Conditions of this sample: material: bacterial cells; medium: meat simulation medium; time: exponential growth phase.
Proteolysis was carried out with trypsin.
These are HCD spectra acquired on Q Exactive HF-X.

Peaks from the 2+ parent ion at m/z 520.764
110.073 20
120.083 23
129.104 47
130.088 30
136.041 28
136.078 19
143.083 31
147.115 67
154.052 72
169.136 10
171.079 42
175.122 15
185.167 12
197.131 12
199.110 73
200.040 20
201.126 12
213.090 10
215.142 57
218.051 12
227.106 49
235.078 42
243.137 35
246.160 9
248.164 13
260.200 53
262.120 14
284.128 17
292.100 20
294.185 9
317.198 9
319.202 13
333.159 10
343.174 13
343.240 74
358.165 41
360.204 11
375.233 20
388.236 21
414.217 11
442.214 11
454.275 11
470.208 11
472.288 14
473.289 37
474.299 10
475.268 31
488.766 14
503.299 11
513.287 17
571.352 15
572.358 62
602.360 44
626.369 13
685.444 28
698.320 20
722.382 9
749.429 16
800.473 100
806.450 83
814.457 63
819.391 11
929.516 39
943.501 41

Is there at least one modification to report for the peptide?
Yes, list oxidation on M2.

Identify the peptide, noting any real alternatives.
SM(ox)GFGAVDLK - firm

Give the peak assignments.
120.083  immonium F
129.104  y(1)-H2O
130.088  y(1)-NH3
147.115  y(1)
171.079  b(2)-CH4SO
235.078  b(2)
260.200  y(2)
262.120  int(GFG)
292.100  b(3)
333.159  int(GFGA)
375.233  y(3)
474.299  y(4)
488.766  prec-CH4SO++
602.360  y(6)
749.429  y(7)
806.450  y(8)

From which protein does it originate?
ATP-dependent Clp protease ATP-binding subunit (KII88_06655, A0AB35FZZ1, Leuconostoc gelidum), residues 679 to 688; the same sequence is also encoded elsewhere (other genes: 1).

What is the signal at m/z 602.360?
m/z 602.360 = y(6); the last 6 residues (GAVDLK), charge 1+.

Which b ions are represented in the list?
b2 and b3.